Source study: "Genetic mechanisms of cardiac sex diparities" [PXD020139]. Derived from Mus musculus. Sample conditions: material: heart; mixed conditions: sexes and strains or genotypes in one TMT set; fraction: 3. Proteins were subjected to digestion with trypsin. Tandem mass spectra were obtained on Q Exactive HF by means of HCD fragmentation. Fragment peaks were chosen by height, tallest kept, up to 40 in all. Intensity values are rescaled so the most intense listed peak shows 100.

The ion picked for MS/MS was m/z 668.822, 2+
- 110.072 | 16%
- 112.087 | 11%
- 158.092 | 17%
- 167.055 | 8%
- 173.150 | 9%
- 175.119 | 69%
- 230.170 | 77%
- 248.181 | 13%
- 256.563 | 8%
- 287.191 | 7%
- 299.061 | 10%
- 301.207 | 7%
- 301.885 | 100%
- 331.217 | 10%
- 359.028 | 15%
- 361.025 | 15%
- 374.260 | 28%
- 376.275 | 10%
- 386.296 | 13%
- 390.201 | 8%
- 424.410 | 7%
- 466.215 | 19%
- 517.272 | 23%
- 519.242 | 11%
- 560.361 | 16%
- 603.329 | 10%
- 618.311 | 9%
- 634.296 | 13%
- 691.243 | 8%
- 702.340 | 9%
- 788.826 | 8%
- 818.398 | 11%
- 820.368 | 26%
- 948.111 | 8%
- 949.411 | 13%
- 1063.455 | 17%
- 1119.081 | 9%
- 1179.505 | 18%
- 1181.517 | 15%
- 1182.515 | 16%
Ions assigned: y1 (175.119), y4 (517.272), y7 (818.398), b1 (390.201), b2 (519.242), b3 (618.311), b5 (820.368), b6 (949.411), b7 (1063.455), y1-NH3 (158.092), imm(R-NH3) (112.087), intact tag (230.170)
Plausible peptides:
- (tmt)-C(cam)EVSDENVR (99%)
Modified residues: a TMT 6/10/11-plex tag on the N-terminus and carbamidomethylation on C1 | Calculated mass: 1335.6292 Da | Taxon: Mus musculus | Neutral mass: 1335.629 Da